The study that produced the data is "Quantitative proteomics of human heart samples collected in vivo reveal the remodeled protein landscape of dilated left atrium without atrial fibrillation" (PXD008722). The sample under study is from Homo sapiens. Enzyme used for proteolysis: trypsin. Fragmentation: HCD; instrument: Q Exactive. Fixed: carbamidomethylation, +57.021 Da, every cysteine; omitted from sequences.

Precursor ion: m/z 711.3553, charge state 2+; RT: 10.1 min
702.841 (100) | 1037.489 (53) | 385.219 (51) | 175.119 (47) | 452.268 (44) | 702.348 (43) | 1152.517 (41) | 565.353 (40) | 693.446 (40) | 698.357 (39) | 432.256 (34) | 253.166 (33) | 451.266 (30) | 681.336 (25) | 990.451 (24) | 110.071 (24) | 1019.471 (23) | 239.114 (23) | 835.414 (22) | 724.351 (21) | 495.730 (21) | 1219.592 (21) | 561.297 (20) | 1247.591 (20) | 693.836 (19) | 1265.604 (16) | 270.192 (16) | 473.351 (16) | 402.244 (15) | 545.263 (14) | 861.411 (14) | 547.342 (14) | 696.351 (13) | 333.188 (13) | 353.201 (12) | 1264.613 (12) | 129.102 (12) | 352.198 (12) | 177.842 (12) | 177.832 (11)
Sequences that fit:
- LRDW(ox)HHEVSAR - 90%
Modifications: oxidation on W4 | Error: +0.0 ppm | Cleavages seen: 8 of 10 | Neutral mass: 1420.696 Da
Fragment annotation:
110.071  imm(H)
175.119  y1
253.166  b2-17
270.192  b2
333.188  y3
385.219  b3
432.256  y4
495.730  b7(2+)
545.263  b8(2+)
561.297  y5
681.336  y6-17
698.357  y6
702.348  precursor-18(2+)
702.841  precursor-17(2+)
724.351  b5
835.414  y7
861.411  b6
990.451  b7
1019.471  y8-18
1037.489  y8
1152.517  y9
1219.592  a10
1247.591  b10